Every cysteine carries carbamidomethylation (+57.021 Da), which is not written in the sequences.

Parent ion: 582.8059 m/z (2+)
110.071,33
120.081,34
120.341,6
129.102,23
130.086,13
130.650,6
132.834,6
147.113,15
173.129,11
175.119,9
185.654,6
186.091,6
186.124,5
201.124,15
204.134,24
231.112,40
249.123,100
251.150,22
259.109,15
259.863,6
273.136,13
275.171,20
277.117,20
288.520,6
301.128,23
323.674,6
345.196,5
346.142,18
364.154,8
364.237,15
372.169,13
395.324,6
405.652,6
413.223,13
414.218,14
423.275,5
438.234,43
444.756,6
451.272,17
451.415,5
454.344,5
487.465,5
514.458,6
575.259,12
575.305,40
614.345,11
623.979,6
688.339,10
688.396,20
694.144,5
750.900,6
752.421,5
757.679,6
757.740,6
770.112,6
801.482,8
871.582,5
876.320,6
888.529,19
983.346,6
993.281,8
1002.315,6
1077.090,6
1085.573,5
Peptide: EFSIIHYAGK (prob. 0.99)
Matched intensity: 54%
Cleavages seen: 6 of 9
Protein: Myosin-11 (MYH11, P35749)
Species: Homo sapiens
Neutral mass: 1163.597 Da
Interpreted peaks:
- imm. H, 110.071
- imm. F, 120.081
- y1-H2O, 129.102
- y1-NH3, 130.086
- y1, 147.113
- internal SI-CO, 173.129
- y2-H2O, 186.124
- internal SI, 201.124
- y2, 204.134
- a2, 249.123
- internal IH, 251.150
- b2-H2O, 259.109
- internal HY-CO, 273.136
- y3, 275.171
- b2, 277.117
- internal HY, 301.128
- b3-H2O, 346.142
- b3, 364.154
- internal HYA, 372.169
- y4, 438.234
- y8^2, 444.756

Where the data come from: The specimen is from Homo sapiens. Sample details: clinical group: histologically normal; time: adult; material: colon; extract: SDS-PAGE gel protein fractionation; method: gel fractionation, LTQ Orbitrap Elite; fraction: 05. Which fragmentation method? HCD.